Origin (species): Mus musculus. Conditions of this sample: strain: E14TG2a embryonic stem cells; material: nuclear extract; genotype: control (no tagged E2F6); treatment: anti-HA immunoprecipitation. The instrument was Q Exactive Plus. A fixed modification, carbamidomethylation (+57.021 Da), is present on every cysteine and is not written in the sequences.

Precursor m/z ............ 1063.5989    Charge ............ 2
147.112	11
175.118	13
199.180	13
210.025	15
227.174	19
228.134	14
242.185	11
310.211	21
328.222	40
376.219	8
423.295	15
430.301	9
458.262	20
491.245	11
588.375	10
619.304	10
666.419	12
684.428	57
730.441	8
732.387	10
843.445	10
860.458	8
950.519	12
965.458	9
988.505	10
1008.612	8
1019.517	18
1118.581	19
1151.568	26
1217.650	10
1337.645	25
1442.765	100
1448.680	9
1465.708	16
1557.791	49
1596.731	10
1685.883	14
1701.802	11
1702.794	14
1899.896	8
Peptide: LITLKDPQVVCEAASAGLLK
Probability: 99%
Runners-up: none found
Mods: only the fixed ones | Calculated mass: 2125.1817 Da | Precursor mass error: +0.7 ppm | Matched intensity: 70% | Bond coverage: 12 of 19 | Source protein: Nuclear receptor subfamily 0 group B member 1 (Nr0b1, Q61066) | Protein's organism: Mus musculus | Order not fixed by the main ion series: P7-Q8, C11-E12, S15-A16, G17-L19
Labelled peaks: 147.11 [y1], 199.18 [a2], 227.17 [b2], 228.13 [internal QV], 242.19 [y2-H2O], 310.21 [b3-H2O], 328.22 [b3], 423.30 [b4-H2O], 430.30 [y4], 458.26 [internal TLKD], 588.38 [y6], 666.42 [b6-H2O], 684.43 [b6], 730.44 [y8], 843.45 [y16(2+)], 950.52 [y18(2+)], 1008.61 [b9], 1019.52 [y10], 1118.58 [y11], 1217.65 [y12], 1442.77 [y14], 1557.79 [y15], 1685.88 [y16]